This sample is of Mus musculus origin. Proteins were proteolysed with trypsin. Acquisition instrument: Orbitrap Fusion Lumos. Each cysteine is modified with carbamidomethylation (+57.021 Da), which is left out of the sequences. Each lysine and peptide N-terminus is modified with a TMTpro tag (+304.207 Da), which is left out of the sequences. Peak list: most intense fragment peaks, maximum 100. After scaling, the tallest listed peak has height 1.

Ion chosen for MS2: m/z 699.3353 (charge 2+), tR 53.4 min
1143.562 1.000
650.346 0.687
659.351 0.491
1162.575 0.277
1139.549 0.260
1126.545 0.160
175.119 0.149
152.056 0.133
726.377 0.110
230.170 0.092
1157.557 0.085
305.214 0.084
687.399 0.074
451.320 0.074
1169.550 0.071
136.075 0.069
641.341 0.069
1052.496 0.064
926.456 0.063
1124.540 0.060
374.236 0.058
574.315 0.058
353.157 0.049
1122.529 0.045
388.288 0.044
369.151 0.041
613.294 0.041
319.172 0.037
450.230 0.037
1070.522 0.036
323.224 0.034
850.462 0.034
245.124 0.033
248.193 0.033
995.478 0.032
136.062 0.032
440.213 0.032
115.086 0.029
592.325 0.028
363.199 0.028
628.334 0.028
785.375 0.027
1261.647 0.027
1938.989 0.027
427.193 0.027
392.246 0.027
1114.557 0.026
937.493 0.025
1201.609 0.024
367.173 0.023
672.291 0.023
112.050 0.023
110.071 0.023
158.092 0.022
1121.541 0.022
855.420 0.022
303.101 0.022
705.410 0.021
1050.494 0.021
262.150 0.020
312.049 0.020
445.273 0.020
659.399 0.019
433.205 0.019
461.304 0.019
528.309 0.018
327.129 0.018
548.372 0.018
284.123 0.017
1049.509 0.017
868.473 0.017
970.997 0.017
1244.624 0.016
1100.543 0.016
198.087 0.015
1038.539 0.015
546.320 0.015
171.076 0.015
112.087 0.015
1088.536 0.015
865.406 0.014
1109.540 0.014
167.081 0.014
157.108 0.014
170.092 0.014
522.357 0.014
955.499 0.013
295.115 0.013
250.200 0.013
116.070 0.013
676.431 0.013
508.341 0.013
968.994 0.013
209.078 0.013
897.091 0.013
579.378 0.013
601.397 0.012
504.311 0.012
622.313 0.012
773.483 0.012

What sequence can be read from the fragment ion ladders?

In neutral form, the 2+ precursor at m/z 699.3353 has a mass of 1396.656 Da.

Reading the y ions from the C-terminus, with water plus a proton (19.018) as the start:
y1 175.119: +156.101 = R
y2 262.150: +87.031 = S
y3 363.199: +101.049 = T
y4 450.230: +87.031 = S
y5 613.294: +163.064 = Y
y6 726.377: +113.083 = L/I
y7 855.420: +129.043 = E
y8 926.456: +71.036 = A
From the final y ion to the full peptide (MH+): 471.21 = S(+79.97) with the terminal +304.21

b-ion ladder, read starting at the N-terminus, from a single proton (1.007):
b ion 672.291: +671.284 = a stretch that the mass alone does not identify
b ion 785.375: +113.084 = L/I

Match = S(ph)AELYSTSR, mass (calc.) = 1396.656 Da. The masses do not tell L from I, so that choice is not read from the ladders.

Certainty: 99%
Ion assignments: 650.346 is precursor-H3PO4(2+), 175.119 is y1, 726.377 is y6, 305.214 is intact tag, 687.399 is b4-H3PO4, 136.075 is immonium Y, 926.456 is y8, 574.315 is b3-H3PO4, 613.294 is y5, 450.230 is y4, 850.462 is b5-H3PO4, 245.124 is y2-NH3, 363.199 is y3, 785.375 is b4, 937.493 is b6-H3PO4, 672.291 is b3, 158.092 is y1-NH3, 855.420 is y7, 262.150 is y2, 445.273 is b2-H3PO4, 433.205 is y4-NH3, 1038.539 is b7-H3PO4, 112.087 is immonium R-NH3, 157.108 is y1-H2O